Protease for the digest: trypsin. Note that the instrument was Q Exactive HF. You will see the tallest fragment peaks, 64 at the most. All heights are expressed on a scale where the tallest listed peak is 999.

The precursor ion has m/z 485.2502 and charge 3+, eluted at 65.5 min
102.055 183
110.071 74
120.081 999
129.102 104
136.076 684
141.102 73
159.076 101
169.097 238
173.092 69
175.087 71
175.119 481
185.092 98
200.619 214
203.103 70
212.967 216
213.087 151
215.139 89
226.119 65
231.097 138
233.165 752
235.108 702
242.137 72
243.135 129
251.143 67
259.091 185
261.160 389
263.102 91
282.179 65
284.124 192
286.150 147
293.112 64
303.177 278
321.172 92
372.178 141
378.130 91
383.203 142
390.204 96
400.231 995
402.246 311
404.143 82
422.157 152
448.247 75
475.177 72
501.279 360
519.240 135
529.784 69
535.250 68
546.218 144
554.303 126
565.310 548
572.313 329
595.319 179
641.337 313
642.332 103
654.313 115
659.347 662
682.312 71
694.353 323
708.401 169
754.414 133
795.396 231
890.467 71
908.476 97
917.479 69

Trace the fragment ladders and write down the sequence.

At charge 3+, a precursor m/z of 485.2502 gives a neutral mass of 1452.729 Da.

In the y series, reading runs from the C-terminus and begins at water plus a proton (19.018):
y1 175.119: +156.101 = R
y2 303.177: +128.058 = Q
y3 400.231: +97.054 = P
y4 501.279: +101.048 = T
y5 572.313: +71.034 = A
y6 659.347: +87.034 = S
Between the last y ion and the whole peptide (MH+): 794.39 = an unresolved gap

Starting from a proton (1.007), the b series reads from the N-terminus:
b2 261.160: +260.153 = a mass that would fit F + L/I
b3 390.204: +129.044 = E
b4 519.240: +129.036 = E
b5 682.312: +163.072 = Y
b6 795.396: +113.084 = L/I

So far the sequence reads [260.153 Da]EEYLSATPQR, with masses in place of the unread parts. Read L as L or I.

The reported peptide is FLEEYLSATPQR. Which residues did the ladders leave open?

Gap 260.153 -> FL (260.152)
Peptide mass: 1452.725 Da (calculated).

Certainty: 0.99
Peak labels:
102.06 imm E
120.08 imm F
136.08 imm Y
159.08 int. SA
173.09 int. AT
175.12 y1
200.62 y3(2+)
215.14 int. LE-CO
226.12 int. PQ
231.10 int. EE-CO
233.17 a2
242.14 y4-H2O(2+)
243.14 int. LE
251.14 y4(2+)
259.09 int. EE
261.16 b2
286.15 y2-NH3
293.11 int. EY
303.18 y2
321.17 y6-H2O(2+)
372.18 int. LEE
383.20 y3-NH3
390.20 b3
400.23 y3
404.14 int. EEY-H2O
422.16 int. EEY
501.28 y4
519.24 b4
554.30 y5-H2O
572.31 y5
641.34 y6-H2O
654.31 a5
659.35 y6
682.31 b5
795.40 b6
917.48 y8-H2O
Looks chimeric with: DFDPALTEYVQR (3+), giving b2 263.10, b3 378.13, y3 402.25, b5 546.22, y4 565.31, y5 694.35